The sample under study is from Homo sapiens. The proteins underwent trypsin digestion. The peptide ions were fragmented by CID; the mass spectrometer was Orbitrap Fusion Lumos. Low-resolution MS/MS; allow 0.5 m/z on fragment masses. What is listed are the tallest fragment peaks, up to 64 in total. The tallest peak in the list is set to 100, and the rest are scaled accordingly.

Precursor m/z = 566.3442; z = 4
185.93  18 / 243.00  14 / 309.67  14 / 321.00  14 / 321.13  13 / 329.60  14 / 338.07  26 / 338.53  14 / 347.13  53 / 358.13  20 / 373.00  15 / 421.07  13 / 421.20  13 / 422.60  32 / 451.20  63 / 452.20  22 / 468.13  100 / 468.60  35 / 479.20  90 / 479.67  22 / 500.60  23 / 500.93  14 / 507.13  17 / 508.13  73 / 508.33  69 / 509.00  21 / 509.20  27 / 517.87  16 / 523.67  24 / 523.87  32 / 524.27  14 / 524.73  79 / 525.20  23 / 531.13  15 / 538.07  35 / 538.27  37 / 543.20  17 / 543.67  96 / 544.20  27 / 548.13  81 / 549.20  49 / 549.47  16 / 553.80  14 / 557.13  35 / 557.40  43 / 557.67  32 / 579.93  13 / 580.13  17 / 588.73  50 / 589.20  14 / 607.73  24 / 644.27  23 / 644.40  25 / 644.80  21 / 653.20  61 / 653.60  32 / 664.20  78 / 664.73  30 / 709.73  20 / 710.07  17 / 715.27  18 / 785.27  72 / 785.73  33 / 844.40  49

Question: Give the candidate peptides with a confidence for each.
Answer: (tmtpro)-ILLAELEQLK(glut)GQGK(tmtpro) [85%]; alternatively anything else [15%]

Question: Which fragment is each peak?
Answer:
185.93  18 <unassigned> / 243.00  14 <unassigned> / 309.67  14 <unassigned> / 321.00  14 <unassigned> / 321.13  13 <unassigned> / 329.60  14 <unassigned> / 338.07  26 <unassigned> / 338.53  14 <unassigned> / 347.13  53 <unassigned> / 358.13  20 <unassigned> / 373.00  15 <unassigned> / 421.07  13 <unassigned> / 421.20  13 <unassigned> / 422.60  32 <unassigned> / 451.20  63 <y1> / 452.20  22 <y1 13C> / 468.13  100 <unassigned> / 468.60  35 <unassigned> / 479.20  90 <unassigned> / 479.67  22 <unassigned> / 500.60  23 <unassigned> / 500.93  14 <unassigned> / 507.13  17 <unassigned> / 508.13  73 <y2> / 508.33  69 <unassigned> / 509.00  21 <unassigned> / 509.20  27 <unassigned> / 517.87  16 <unassigned> / 523.67  24 <unassigned> / 523.87  32 <unassigned> / 524.27  14 <unassigned> / 524.73  79 <unassigned> / 525.20  23 <unassigned> / 531.13  15 <b2> / 538.07  35 <unassigned> / 538.27  37 <unassigned> / 543.20  17 <unassigned> / 543.67  96 <b7++> / 544.20  27 <unassigned> / 548.13  81 <unassigned> / 549.20  49 <unassigned> / 549.47  16 <unassigned> / 553.80  14 <unassigned> / 557.13  35 <unassigned> / 557.40  43 <unassigned> / 557.67  32 <unassigned> / 579.93  13 <unassigned> / 580.13  17 <unassigned> / 588.73  50 <y7++> / 589.20  14 <unassigned> / 607.73  24 <b8++> / 644.27  23 <unassigned> / 644.40  25 <b3> / 644.80  21 <unassigned> / 653.20  61 <y8++> / 653.60  32 <unassigned> / 664.20  78 <b9++> / 664.73  30 <unassigned> / 709.73  20 <y9++> / 710.07  17 <unassigned> / 715.27  18 <b4> / 785.27  72 <b10++> / 785.73  33 <unassigned> / 844.40  49 <b5>

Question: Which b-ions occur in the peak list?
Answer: b2, b3, b4, b5, b7, b8, b9 and b10.

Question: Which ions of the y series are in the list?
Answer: y1, y2, y7, y8 and y9.

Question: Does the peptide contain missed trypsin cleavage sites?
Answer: There are none.